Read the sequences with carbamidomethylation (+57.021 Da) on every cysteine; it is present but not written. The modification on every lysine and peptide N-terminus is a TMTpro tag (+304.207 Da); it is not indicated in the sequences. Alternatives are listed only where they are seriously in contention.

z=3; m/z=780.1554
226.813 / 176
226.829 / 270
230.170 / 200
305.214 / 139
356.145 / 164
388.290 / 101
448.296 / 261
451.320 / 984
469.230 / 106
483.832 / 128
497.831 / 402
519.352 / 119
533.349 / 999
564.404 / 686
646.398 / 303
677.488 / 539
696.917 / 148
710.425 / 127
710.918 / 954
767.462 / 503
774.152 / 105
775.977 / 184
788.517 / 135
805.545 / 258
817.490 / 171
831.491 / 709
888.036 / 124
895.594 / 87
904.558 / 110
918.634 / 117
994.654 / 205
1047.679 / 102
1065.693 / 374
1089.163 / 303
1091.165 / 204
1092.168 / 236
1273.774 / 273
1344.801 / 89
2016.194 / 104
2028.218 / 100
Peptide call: KGTVAPEELQLIK
Confidence: secure, 99%
Mods: only the fixed ones
Formula: C88[13C]21H187N19[15N]6O29
Explained intensity: 76%
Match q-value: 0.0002
Order not shown by the fragments: K1-T3, P6-E7
Fragment assignments:
451.32 → y_1
564.40 → y_2
677.49 → y_3
805.55 → y_4
918.63 → y_5
1047.68 → y_6
1273.77 → y_8
1344.80 → y_9
895.59 → b_3
448.30 → b_3^2+
994.65 → b_4
497.83 → b_4^2+
1065.69 → b_5
533.35 → b_5^2+
646.40 → b_7^2+
710.92 → b_8^2+
767.46 → b_9^2+
831.49 → b_10^2+
888.04 → b_11^2+
788.52 → y_4-NH3
774.15 → parent-H2O^3+
356.15 → int. PEE
469.23 → int. PEEL
305.21 → intact tag

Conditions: For digestion, trypsin was used. Recorded on Orbitrap Fusion Lumos.